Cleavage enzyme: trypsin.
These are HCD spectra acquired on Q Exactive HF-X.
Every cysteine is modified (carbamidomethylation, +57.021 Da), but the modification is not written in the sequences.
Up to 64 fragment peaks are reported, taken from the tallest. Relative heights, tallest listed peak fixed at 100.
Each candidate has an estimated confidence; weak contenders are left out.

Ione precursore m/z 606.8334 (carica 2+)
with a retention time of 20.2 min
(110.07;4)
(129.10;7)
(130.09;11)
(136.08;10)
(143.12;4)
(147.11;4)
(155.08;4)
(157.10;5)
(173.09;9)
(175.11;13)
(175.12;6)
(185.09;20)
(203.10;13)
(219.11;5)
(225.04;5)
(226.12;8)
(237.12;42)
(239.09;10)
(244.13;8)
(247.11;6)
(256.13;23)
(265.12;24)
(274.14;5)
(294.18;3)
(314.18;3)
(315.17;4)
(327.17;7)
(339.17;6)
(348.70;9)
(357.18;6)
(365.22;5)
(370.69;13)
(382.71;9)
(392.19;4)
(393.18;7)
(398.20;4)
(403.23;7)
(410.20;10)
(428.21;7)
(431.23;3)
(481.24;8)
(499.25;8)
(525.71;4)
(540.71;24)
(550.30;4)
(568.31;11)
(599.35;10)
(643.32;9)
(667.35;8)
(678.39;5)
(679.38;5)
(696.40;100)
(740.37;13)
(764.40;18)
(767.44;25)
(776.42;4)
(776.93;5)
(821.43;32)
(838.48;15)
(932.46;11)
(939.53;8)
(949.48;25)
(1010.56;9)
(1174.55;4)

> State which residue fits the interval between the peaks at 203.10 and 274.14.
Observed 71.04, residue mass 71.04, matched to alanine (A).

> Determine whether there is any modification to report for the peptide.
No, none.

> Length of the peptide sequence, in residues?
The peptide has 13 residues.

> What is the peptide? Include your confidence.
TTATAAPPVANAK (very strong)

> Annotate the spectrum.
129.10 y1-H2O; 130.09 y1-NH3; 147.11 y1; 155.08 int. TA-H2O; 173.09 int. TA; 175.11 a2; 185.09 b2-H2O; 203.10 b2; 226.12 int. ATA-H2O; 244.13 int. ATA; 256.13 b3-H2O; 274.14 b3; 294.18 int. PPV; 314.18 y3-H2O; 315.17 y3-NH3; 348.70 y7++; 357.18 b4-H2O; 365.22 int. APPV; 403.23 y4; 428.21 b5-H2O; 499.25 b6-H2O; 550.30 int. PPVANA; 599.35 y6; 679.38 y7-NH3; 696.40 y7; 767.44 y8; 838.48 y9; 939.53 y10; 1010.56 y11

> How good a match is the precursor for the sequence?
A theoretical m/z of 606.8328 puts the error at +1.0 ppm.

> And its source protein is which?
Uncharacterized MYND Zn-finger protein (A0A0F7SPX4), residues 188 to 200.